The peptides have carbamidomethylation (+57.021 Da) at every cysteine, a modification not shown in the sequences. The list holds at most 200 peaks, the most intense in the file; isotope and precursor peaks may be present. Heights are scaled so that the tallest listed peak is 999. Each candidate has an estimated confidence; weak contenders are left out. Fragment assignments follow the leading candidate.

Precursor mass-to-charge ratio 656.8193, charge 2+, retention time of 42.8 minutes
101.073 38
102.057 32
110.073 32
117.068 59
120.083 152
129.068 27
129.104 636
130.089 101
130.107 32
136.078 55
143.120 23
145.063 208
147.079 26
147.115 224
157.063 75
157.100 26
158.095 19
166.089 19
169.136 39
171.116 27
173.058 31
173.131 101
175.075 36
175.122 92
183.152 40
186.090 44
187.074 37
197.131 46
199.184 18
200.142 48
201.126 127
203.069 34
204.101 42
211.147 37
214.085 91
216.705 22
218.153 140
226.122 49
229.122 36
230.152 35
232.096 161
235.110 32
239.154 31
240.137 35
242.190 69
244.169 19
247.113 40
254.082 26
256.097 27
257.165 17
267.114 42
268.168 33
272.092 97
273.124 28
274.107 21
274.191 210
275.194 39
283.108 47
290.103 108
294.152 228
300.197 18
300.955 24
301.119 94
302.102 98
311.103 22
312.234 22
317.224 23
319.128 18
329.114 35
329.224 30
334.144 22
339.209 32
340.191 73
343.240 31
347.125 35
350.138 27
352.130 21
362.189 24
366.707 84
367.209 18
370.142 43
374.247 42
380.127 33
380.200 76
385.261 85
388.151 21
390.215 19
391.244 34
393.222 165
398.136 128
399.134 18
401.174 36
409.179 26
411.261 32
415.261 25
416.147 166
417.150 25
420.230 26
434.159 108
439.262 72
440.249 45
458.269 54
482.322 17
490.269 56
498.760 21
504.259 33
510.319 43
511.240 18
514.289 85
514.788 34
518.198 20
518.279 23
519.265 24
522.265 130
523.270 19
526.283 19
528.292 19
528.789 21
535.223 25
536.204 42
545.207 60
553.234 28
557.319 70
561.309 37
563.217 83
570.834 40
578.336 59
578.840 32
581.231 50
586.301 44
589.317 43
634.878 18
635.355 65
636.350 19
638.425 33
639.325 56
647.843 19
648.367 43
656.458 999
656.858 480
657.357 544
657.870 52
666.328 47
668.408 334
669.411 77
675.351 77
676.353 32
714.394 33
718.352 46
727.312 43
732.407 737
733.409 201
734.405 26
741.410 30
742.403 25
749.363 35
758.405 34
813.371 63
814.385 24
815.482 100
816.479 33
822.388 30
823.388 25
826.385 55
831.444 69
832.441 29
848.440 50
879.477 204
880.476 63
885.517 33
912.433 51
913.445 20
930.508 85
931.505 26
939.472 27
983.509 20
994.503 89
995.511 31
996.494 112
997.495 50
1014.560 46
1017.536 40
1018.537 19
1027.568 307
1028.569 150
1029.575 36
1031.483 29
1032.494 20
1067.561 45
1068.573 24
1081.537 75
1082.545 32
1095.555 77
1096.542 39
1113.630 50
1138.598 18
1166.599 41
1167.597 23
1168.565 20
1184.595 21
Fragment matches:
mz,ion
147.12,y1
294.15,y2
393.22,y3
522.27,y4
635.36,y5
732.41,y6
366.71,y6++
879.48,y7
994.50,y8
1081.54,y9
1168.57,y10
145.06,b2
232.10,b3
319.13,b4
434.16,b5
581.23,b6
129.10,y1-H2O
130.09,y1-NH3
230.15,y2-CH4SO
329.22,y3-CH4SO
458.27,y4-CH4SO
504.26,y4-H2O
668.41,y6-CH4SO
714.39,y6-H2O
815.48,y7-CH4SO
930.51,y8-CH4SO
1017.54,y9-CH4SO
214.09,b3-H2O
301.12,b4-H2O
416.15,b5-H2O
563.22,b6-H2O
117.07,a2
204.10,a3
553.23,a6
272.09,int. SSD-H2O
290.10,int. SSD
340.19,int. PIE
347.13,int. GSSD
350.14,int. SDF
439.26,int. PIEV
586.30,int. PIEVM[Oxidation]
102.06,immonium E
120.08,immonium F
130.11,y1-H2O M+1
367.21,y6++ M+1
417.15,b5-H2O M+1
523.27,y4 M+1
669.41,y6-CH4SO M+1
733.41,y6 M+1
816.48,y7-CH4SO M+1
880.48,y7 M+1
931.51,y8-CH4SO M+1
995.51,y8 M+1
1018.54,y9-CH4SO M+1
1082.55,y9 M+1
Leading candidate: SGSSDFPIEVM[Oxidation]K
Confidence: very strong
PTMs: oxidation on M11 | Formula: C56H89N13O21S | Theoretical neutral mass: 1311.6017 Da | Share of listed intensity explained: 42% | Cleavages seen: 10 of 11 | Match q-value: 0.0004 | Residues the ladder does not order: S1-G2
Probable second peptide in the scan: RDYYEVLGVAK [z=2] - y2 218.15, y3 317.22, y4 374.25, b5 727.31, b6 826.39, b7 939.47, b8 996.49, b9 1095.56, b10 1166.60

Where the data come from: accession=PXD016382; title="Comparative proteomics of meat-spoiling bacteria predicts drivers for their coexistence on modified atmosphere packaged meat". Sample conditions: material: bacterial cells; medium: meat simulation medium; time: exponential growth phase. Cleavage enzyme: trypsin. How were the spectra acquired? On Q Exactive HF-X, using HCD.